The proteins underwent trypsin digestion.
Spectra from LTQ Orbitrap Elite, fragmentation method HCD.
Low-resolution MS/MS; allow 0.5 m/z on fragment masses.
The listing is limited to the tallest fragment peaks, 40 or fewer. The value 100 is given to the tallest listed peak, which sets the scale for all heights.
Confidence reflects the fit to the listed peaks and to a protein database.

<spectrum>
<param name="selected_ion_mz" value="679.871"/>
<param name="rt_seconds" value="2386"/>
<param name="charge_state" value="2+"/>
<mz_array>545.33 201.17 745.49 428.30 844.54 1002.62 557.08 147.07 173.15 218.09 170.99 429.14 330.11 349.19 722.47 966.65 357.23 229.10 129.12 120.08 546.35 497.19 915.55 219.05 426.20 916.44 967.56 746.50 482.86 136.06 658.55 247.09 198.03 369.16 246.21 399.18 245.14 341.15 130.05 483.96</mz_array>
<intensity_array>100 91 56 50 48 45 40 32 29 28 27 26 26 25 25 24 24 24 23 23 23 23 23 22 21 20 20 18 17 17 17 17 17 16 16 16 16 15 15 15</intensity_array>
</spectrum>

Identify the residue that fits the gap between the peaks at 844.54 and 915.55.
The distance between the peaks is 71.01, which fits the residue mass of alanine (A), 71.04.

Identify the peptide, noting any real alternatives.
DIQSAVSIPVMAK
Conf.: almost certain

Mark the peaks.
129.12 [y1-H2O+], 147.07 [y1+], 201.17 [a2+], 218.09 [y2+], 229.10 [b2+], 349.19 [y3+], 357.23 [b3+], 426.20 [b4-H2O+], 497.19 [b5-H2O+], 545.33 [y5+], 546.35 [y5+ isotope], 658.55 [y6+], 745.49 [y7+], 746.50 [y7+ isotope], 844.54 [y8+], 915.55 [y9+], 1002.62 [y10+]

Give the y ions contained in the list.
y1, y2, y3, y5, y6, y7, y8, y9 and y10.